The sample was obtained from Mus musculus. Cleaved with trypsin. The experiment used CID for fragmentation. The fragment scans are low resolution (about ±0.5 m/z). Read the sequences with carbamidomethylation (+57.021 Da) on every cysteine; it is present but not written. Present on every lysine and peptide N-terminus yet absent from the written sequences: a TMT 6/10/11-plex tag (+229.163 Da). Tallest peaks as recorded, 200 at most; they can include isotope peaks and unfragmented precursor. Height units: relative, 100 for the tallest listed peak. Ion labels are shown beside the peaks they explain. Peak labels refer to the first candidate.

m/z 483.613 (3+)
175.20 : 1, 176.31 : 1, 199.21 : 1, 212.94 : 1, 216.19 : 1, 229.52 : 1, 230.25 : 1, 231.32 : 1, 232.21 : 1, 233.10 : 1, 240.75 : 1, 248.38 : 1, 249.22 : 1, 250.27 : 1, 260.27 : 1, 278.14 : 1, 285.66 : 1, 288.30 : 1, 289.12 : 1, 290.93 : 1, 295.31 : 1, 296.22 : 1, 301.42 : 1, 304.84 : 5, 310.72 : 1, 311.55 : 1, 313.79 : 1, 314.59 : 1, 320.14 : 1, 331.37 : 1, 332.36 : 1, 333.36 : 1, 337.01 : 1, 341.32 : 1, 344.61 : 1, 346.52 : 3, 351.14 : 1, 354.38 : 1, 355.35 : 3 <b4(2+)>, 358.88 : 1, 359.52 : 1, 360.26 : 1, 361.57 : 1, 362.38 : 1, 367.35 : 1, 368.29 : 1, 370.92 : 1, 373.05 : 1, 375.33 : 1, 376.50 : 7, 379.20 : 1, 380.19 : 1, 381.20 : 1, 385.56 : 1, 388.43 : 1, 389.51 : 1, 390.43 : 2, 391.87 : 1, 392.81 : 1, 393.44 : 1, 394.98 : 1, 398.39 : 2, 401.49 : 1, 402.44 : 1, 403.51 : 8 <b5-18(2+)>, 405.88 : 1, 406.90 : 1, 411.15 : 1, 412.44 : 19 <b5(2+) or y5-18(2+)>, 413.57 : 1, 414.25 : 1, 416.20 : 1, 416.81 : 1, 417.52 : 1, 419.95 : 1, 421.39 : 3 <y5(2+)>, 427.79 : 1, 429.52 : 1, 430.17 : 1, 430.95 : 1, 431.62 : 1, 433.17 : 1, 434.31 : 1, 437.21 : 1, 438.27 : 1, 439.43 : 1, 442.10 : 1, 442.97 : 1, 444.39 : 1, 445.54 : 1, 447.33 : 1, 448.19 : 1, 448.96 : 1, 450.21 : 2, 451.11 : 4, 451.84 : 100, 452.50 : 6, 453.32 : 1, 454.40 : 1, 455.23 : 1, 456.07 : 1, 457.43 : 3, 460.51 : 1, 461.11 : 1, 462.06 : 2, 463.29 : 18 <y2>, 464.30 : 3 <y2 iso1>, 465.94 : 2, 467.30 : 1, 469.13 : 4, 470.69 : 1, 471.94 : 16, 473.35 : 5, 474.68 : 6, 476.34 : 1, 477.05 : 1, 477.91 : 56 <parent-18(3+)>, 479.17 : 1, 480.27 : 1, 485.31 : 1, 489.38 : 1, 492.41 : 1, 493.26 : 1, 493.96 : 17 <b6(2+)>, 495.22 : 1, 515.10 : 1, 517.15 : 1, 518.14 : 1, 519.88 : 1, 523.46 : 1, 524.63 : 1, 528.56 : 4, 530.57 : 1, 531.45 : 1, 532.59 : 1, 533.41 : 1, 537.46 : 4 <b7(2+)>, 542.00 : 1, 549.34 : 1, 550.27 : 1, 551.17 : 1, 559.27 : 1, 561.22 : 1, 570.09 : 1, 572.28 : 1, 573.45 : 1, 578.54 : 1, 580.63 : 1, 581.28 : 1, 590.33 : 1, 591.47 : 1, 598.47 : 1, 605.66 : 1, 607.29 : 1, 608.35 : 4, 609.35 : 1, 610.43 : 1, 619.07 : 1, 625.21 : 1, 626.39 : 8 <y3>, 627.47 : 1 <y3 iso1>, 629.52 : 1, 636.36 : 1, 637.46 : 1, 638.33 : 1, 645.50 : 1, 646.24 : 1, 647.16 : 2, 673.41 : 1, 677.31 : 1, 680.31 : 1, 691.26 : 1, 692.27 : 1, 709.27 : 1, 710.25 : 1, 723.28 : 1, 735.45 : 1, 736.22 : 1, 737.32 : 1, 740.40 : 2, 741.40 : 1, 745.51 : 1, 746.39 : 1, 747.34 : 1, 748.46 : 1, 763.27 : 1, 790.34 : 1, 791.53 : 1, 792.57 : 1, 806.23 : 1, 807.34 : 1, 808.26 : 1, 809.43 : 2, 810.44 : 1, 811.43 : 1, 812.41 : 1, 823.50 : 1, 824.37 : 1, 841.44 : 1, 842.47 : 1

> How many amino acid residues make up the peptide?
Number of residues: 8.

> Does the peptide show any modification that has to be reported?
No.

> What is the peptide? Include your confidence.
HLQTNYSK (99%)

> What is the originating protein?
N-terminal EF-hand calcium-binding protein 1 (Necab1, Q8BG18), residues 314 to 321.

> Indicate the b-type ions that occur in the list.
b4, b6 and b7.

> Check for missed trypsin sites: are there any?
Missed sites: 0.

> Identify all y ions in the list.
y2, y3 and y5.